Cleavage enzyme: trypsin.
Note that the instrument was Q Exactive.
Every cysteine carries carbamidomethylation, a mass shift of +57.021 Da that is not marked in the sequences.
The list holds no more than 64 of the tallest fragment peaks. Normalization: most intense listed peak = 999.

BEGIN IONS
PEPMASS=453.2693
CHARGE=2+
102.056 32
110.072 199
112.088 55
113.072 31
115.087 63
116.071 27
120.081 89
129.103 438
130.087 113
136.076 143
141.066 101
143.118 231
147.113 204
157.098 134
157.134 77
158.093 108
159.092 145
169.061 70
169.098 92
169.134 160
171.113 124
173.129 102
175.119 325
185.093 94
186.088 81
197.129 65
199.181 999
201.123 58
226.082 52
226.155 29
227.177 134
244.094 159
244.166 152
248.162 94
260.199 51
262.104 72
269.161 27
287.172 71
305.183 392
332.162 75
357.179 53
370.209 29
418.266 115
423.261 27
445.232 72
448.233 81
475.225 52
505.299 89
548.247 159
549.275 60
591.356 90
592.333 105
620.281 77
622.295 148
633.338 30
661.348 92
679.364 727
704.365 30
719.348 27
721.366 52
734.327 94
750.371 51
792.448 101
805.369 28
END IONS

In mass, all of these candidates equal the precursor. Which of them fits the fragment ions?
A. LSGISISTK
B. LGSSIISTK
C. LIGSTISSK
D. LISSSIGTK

Choose D, LISSSIGTK. How many b and y ions does each candidate match? 4 for A, 4 for B, 4 for C and 9 for D.

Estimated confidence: 99%
Marked peaks:
199.18	a2
679.36	y7
129.10	y1-H2O
305.18	y3
143.12	int(IG-CO)
147.11	y1
244.09	int(SSS-H2O)
227.18	b2
171.11	int(IG)
418.27	y4
130.09	y1-NH3
592.33	y6
792.45	y8
248.16	y2
661.35	y7-H2O
505.30	y5
262.10	int(SSS)
287.17	y3-H2O
201.12	y4-NH3++